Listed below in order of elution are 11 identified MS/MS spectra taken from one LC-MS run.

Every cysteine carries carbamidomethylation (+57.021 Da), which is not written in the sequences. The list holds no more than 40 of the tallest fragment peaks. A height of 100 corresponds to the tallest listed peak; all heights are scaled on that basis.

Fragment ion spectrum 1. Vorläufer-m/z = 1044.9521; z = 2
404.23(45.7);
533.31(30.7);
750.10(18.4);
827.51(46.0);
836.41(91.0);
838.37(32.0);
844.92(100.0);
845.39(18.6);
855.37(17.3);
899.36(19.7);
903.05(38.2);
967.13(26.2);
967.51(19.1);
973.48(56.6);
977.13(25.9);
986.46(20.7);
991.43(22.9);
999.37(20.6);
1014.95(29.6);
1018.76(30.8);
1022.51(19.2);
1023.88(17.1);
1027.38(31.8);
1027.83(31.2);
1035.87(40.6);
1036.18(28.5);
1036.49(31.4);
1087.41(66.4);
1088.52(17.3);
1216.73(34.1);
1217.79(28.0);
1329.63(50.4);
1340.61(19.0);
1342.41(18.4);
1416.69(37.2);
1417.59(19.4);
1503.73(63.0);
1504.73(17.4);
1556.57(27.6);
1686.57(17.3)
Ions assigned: 404.23 is y4, 533.31 is y5 +E, 836.41 is y8 +SSE, 973.48 is y9 +H, 1087.41 is y10 +N, 1216.73 is y11 +E, 1329.63 is y12 +L, 1416.69 is y13 +S, 1503.73 is y14 +S, 844.92 is y16 2+ +GQ, 967.13 is y18 2+ +ED, 1340.61 is b13, 1556.57 is b15 +SE, 986.46 is y19-H2O 2+, 855.37 is b9-H2O, 845.39 is a9, 1035.87 is parent-H2O 2+, 1088.52 is y10 iso1, 1217.79 is y11 iso1, 1417.59 is y13 iso1, 1504.73 is y14 iso1
Ranked matches:
1. VGEDGQSSLENHSSEEGATR - 99%
PTMs: none
Precursor error: -4.6 ppm
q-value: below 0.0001

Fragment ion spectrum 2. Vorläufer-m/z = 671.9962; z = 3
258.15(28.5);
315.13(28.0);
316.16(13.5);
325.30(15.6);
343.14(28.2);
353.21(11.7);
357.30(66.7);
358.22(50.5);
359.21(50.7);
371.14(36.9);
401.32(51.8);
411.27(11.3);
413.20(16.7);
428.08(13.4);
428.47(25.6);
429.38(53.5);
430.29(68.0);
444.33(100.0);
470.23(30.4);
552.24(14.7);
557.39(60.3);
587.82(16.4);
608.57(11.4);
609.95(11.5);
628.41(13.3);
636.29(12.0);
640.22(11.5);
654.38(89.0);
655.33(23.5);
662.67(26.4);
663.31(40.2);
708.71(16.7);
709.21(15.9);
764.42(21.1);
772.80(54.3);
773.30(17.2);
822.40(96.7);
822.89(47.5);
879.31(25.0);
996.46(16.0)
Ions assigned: 552.24 is y10 2+, 587.82 is y11 2+ +A, 708.71 is y13 2+ +NQ, 772.80 is y14 2+ +Q, 822.40 is y15 2+ +V, 879.31 is y16 2+ +I, 258.15 is b3 +ADA, 371.14 is b4 +I, 470.23 is b5 +V, 353.21 is b4-H2O, 343.14 is a4
Ranked matches:
1. ADAIVQNQAPTSPESDSKR - 90%
PTMs: none
Precursor error: -4.7 ppm
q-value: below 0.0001

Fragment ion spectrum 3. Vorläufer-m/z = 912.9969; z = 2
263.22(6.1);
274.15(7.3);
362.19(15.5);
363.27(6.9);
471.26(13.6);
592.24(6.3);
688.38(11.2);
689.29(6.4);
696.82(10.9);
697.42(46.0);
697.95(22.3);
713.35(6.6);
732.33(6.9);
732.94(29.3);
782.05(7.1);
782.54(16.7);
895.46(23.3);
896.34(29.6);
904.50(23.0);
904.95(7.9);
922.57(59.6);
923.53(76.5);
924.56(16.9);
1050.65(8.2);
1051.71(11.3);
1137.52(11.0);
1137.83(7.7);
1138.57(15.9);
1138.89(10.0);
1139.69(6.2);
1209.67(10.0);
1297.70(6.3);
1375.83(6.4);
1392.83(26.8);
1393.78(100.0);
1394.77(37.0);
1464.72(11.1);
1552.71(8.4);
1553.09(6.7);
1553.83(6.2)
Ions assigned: 274.15 is y2 +VR, 922.57 is y8, 1050.65 is y9 +K, 1137.52 is y10 +S, 1392.83 is y13 +PSA, 696.82 is y13 2+, 732.33 is y14 2+ +A, 782.05 is y15 2+ +V, 263.22 is b2 +VY, 362.19 is b3 +V, 688.38 is b7, 1375.83 is y13-NH3, 689.29 is b7 iso1
Ranked matches:
1. VYVAPSASKPITHAEVR - 90%
PTMs: none
Precursor error: -5.6 ppm
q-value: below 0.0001

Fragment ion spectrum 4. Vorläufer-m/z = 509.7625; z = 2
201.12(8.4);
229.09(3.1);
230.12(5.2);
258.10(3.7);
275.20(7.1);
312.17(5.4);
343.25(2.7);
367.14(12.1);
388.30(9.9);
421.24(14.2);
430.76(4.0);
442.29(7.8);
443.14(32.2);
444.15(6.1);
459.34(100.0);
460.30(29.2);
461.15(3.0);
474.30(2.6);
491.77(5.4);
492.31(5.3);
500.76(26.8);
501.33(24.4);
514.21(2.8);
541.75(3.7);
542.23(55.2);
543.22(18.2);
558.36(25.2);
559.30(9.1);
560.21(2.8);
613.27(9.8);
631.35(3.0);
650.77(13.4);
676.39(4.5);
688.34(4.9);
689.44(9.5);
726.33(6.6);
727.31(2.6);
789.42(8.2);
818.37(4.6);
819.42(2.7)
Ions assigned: 275.20 is y2 +QK, 388.30 is y3 +L, 459.34 is y4 +A, 558.36 is y5 +V, 689.44 is y6 +M, 201.12 is b2 +EA, 461.15 is b4 +EM, 631.35 is b6 +VA, 258.10 is y2-NH3, 442.29 is y4-NH3, 312.17 is b3-H2O, 443.14 is b4-H2O, 542.23 is b5-H2O, 613.27 is b6-H2O, 726.33 is b7-H2O, 500.76 is parent-H2O 2+, 444.15 is b4-H2O iso1, 460.30 is y4 iso1, 543.22 is b5-H2O iso1, 559.30 is y5 iso1, 727.31 is b7-H2O iso1
Ranked matches:
1. EAEMVALQK - 99%
PTMs: none
Precursor error: -5.9 ppm
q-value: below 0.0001

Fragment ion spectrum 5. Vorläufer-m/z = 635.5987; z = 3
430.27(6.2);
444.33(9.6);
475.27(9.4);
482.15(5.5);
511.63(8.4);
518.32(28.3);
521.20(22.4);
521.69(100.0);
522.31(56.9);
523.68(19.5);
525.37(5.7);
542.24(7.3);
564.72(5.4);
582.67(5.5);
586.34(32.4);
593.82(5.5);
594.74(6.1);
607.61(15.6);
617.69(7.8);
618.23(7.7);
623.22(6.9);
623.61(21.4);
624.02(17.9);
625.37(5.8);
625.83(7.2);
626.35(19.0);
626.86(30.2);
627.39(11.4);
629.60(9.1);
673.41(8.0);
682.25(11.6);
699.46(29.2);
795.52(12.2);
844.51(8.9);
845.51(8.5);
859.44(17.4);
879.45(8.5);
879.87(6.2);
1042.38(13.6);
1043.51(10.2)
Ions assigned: 586.34 is y5, 699.46 is y6 +I, 859.44 is y7 +C, 430.27 is y7 2+, 844.51 is b7, 523.68 is b9 2+ +DS, 879.87 is b15 2+, 522.31 is y9-H2O 2+, 594.74 is b10-H2O 2+, 629.60 is parent-H2O 3+
Ranked matches:
1. CTVHADCDSCINDPLK - 90%
PTMs: only the fixed ones
Precursor error: -6.3 ppm
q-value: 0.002

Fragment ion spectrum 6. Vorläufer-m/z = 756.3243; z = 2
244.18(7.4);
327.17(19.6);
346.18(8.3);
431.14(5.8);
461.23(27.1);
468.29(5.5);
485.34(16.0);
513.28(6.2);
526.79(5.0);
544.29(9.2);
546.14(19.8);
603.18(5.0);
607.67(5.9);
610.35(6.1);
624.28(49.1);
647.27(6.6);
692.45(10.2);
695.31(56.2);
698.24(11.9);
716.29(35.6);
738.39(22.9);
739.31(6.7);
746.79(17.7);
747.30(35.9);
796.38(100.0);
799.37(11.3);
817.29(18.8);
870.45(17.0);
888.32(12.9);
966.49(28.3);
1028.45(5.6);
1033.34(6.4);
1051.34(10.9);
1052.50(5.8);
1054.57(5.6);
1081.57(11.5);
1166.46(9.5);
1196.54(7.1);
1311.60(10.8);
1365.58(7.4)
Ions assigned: 346.18 is y3 +QAK, 461.23 is y4 +D, 624.28 is y5 +Y, 695.31 is y6 +A, 796.38 is y7 +T, 966.49 is y9 +GL, 1081.57 is y10 +D, 1196.54 is y11 +D, 1311.60 is y12 +D, 431.14 is b4, 546.14 is b5 +D, 603.18 is b6 +G, 716.29 is b7 +L, 817.29 is b8 +T, 888.32 is b9 +A, 1051.34 is b10 +Y, 1166.46 is b11 +D, 1365.58 is b13 +QA, 647.27 is y12-H2O 2+, 698.24 is b7-H2O, 799.37 is b8-H2O, 870.45 is b9-H2O, 1033.34 is b10-H2O, 747.30 is parent-H2O 2+, 1052.50 is b10 iso1
Ranked matches:
1. AEDDDGLTAYDQAK - 99%
PTMs: none
Precursor error: -5.5 ppm
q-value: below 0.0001

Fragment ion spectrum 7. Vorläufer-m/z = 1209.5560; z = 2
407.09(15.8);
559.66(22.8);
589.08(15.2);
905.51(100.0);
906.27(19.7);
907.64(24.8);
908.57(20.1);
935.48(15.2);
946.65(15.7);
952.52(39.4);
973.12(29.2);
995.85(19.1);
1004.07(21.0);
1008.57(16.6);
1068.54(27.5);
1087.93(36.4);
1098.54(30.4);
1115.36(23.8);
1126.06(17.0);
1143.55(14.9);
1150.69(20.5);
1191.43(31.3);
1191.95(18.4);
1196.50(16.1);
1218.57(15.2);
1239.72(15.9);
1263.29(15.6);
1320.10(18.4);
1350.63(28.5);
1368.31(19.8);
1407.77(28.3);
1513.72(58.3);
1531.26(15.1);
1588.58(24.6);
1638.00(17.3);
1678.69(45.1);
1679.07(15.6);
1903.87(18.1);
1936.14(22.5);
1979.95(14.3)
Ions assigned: 905.51 is y9, 1068.54 is y10 +Y, 1196.50 is y11 +Q, 1678.69 is y15, 1903.87 is y17 +PQ, 952.52 is y17 2+, 995.85 is y18 2+ +S, 1087.93 is y20 2+ +LA, 1350.63 is b12, 1513.72 is b13 +Y, 1143.55 is y21-H2O 2+
Ranked matches:
1. NELASPQPQEQQYPSATSSAER - 90%
PTMs: none
Precursor error: -5.0 ppm
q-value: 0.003

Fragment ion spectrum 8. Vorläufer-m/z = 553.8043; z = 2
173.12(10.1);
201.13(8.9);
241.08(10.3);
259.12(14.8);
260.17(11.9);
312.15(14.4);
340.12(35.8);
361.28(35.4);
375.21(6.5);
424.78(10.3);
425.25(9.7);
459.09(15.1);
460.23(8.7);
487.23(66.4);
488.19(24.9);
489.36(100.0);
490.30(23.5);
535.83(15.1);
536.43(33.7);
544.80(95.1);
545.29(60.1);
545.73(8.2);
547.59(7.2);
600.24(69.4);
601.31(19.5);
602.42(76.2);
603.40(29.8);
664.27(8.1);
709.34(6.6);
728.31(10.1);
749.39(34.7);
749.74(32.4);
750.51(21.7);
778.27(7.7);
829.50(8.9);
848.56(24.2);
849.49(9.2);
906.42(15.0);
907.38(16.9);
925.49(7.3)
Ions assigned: 361.28 is y3 +TLK, 489.36 is y4 +Q, 602.42 is y5 +L, 749.39 is y6 +F, 375.21 is y6 2+, 848.56 is y7 +V, 424.78 is y7 2+, 259.12 is b2 +EE, 241.08 is b2-H2O, 340.12 is b3-H2O, 487.23 is b4-H2O, 600.24 is b5-H2O, 728.31 is b6-H2O, 829.50 is b7-H2O, 544.80 is parent-H2O 2+, 488.19 is b4-H2O iso1, 490.30 is y4 iso1, 601.31 is b5-H2O iso1, 603.40 is y5 iso1, 849.49 is y7 iso1
Ranked matches:
1. EEVFLQTLK - 99%
PTMs: none
Precursor error: -7.1 ppm
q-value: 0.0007

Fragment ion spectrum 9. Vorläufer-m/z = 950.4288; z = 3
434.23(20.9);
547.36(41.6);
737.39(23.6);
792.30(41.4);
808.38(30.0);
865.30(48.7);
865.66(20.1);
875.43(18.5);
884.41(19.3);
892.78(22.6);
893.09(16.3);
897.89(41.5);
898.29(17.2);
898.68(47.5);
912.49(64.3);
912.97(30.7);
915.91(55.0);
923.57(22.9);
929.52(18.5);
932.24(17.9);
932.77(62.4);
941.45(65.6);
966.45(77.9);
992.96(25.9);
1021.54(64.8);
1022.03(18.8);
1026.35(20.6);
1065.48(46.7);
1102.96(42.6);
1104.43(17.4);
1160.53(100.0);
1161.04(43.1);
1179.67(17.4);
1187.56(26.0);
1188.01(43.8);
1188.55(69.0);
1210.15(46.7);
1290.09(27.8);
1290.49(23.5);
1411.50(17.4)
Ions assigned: 737.39 is y6, 865.30 is y8 +GA, 966.45 is y9 +T, 1065.48 is y10 +V, 912.49 is y17 2+, 1102.96 is y20 2+ +YFA, 1160.53 is y21 2+ +D, 1210.15 is y22 2+ +V, 1290.09 is y23 2+ +C, 898.68 is y24 3+ +N, 1026.35 is b9, 1411.50 is b13, 893.09 is b16 2+ +PYL, 992.96 is b18 2+ +VT, 808.38 is y7 or b7, 1021.54 is y19 2+ or b19 2+
Ranked matches:
1. GVNCVDYFAGGDRPYLVTGADDNM[Oxidation]VK - 99%
PTMs: oxidation on M24
Precursor error: -5.3 ppm
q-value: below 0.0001

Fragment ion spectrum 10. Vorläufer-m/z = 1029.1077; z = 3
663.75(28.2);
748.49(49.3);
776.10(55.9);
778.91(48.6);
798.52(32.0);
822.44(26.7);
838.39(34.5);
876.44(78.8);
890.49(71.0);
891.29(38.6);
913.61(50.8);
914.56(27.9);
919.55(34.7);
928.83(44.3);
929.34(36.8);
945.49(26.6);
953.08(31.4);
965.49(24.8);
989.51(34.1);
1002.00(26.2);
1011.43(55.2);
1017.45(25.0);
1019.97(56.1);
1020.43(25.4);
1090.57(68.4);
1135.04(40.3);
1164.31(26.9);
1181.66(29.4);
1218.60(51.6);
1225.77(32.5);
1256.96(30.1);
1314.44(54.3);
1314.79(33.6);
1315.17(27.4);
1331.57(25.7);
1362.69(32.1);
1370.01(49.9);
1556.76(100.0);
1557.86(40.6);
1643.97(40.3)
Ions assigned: 798.52 is y7, 913.61 is y8 +D, 1181.66 is y10 +HM, 1019.97 is y17 2+, 1135.04 is y19 2+ +DD, 1256.96 is y21 2+ +DE, 838.39 is y21 3+, 1314.44 is y22 2+ +D, 919.55 is y23 3+ +Q, 953.08 is b16 2+, 914.56 is y8 iso1
Ranked matches:
1. DLTQDDEDDEDEIIEEHMDVPAMKPR - 90%
PTMs: none
Precursor error: -5.3 ppm
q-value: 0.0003

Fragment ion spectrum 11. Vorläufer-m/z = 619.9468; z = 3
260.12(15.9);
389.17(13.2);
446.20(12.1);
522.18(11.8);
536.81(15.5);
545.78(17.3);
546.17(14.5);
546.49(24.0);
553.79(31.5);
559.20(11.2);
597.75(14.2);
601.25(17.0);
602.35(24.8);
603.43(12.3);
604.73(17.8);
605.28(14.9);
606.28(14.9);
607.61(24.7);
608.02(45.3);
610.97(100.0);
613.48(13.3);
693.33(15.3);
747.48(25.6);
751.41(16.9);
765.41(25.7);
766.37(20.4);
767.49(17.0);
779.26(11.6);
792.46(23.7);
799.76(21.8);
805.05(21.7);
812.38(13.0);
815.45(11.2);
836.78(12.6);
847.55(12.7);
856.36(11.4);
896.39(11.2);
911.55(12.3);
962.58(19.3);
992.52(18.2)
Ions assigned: 260.12 is y2 +IK, 389.17 is y3 +E, 446.20 is y4 +G, 765.41 is y7 +TM[Oxidation]A, 896.39 is y8 +M, 522.18 is y9 2+ +F, 836.78 is y15 2+, 815.45 is b8, 962.58 is b9 +F, 597.75 is b11 2+ +MT, 799.76 is b15 2+, 856.36 is b16 2+ +I, 747.48 is y7-H2O, 847.55 is b16-H2O 2+
Ranked matches:
1. NATNVEDAFMTM[Oxidation]AGEIK - 90%
PTMs: oxidation on M12
Precursor error: -5.3 ppm
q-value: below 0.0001

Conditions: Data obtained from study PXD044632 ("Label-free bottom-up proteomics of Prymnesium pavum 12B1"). The sample is from Prymnesium parvum. Sample details: strain: 12B1; material: lyophilized cell pellet; extract: tryptic peptides (urea/SDS lysate). Proteins were cut into peptides with trypsin. Fragmentation was carried out by CID, with Orbitrap Fusion as the instrument. Low-resolution MS/MS; allow 0.5 m/z on fragment masses.